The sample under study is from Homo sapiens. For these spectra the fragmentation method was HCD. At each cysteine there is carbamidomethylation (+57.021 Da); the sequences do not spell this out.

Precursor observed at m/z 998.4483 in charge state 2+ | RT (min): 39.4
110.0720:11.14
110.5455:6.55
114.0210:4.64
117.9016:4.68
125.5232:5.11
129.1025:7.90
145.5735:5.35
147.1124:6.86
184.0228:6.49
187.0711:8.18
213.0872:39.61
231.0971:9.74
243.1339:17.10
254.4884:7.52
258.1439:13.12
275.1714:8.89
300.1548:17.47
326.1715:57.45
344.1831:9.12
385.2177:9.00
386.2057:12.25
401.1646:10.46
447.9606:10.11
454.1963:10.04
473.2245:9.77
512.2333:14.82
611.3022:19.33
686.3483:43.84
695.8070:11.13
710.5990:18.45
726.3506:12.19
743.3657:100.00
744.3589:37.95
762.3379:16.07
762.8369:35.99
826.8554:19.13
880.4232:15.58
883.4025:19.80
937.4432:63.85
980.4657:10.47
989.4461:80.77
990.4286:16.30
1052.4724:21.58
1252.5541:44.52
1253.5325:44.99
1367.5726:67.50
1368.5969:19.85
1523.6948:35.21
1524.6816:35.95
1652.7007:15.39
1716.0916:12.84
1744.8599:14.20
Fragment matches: imm(H) at 110.07; y1-H2O at 129.10; y1 at 147.11; EG internal at 187.07; b2-H2O at 213.09; b2 at 231.10; IE internal at 243.13; y2-NH3 at 258.14; y2 at 275.17; IEG internal at 300.15; b3-H2O at 326.17; b3 at 344.18; y3-H2O at 385.22; y3-NH3 at 386.21; EGVD internal at 401.16; b4 at 473.22; b5-H2O at 512.23; b6-H2O at 611.30; y6 at 686.35; y7-NH3 at 726.35; y7 at 743.37; y15²⁺ at 762.34; y16²⁺ at 826.86; y8 at 880.42; y17²⁺ at 883.40; y9 at 937.44; parent-H2O²⁺ at 989.45; y10 at 1052.47; y12 at 1252.55; b12 at 1253.53; y13 at 1367.57; y16 at 1652.70
Ranked matches:
1. ETIEGVDAEDGHGPGEQQK (99%)
Monoisotopic mass: 1994.8817 Da | Mass error: +0.2 ppm | Bonds covered: 12 of 18 | Source protein: Complement factor B (CFB, P00751) | Residues: 240-258 | Observed mass: 1994.882 Da | Stretches of unproven order: E1-T2, G5-V6, A8-E9, P14-Q17